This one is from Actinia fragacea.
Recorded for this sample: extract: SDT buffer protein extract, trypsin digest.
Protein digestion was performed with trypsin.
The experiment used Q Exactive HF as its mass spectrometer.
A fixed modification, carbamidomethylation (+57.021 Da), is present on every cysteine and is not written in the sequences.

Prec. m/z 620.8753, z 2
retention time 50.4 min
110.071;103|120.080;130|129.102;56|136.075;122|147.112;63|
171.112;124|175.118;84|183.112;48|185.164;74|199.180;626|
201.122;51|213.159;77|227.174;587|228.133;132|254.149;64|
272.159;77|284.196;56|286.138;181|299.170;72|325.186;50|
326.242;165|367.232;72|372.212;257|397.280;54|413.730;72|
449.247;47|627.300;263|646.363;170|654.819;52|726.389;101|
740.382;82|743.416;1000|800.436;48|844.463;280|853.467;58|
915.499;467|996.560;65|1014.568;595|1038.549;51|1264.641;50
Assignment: IIVATPPVQFR (0.99)
PTMs: none
Elemental formula: C59H97N15O14
Theoretical neutral mass: 1239.7339 Da
Explained intensity: 80%
Measured neutral mass: 1239.736 Da
Residues whose order the peaks leave open: P7-F10
Explained peaks: 743.42 -> y6, 199.18 -> a2, 1014.57 -> y9, 227.17 -> b2, 915.50 -> y8, 844.46 -> y7, 372.21 -> y6 2+, 646.36 -> y5, 326.24 -> b3, 228.13 -> int VQ, 120.08 -> imm F, 171.11 -> int VA, 726.39 -> y6-NH3, 175.12 -> y1, 213.16 -> int IV, 272.16 -> int VAT, 185.16 -> int IV-CO, 413.73 -> y7-H2O 2+, 996.56 -> y9-H2O, 254.15 -> int VAT-H2O, 284.20 -> int IVA, 397.28 -> b4, 325.19 -> int PVQ, 449.25 -> y8-H2O 2+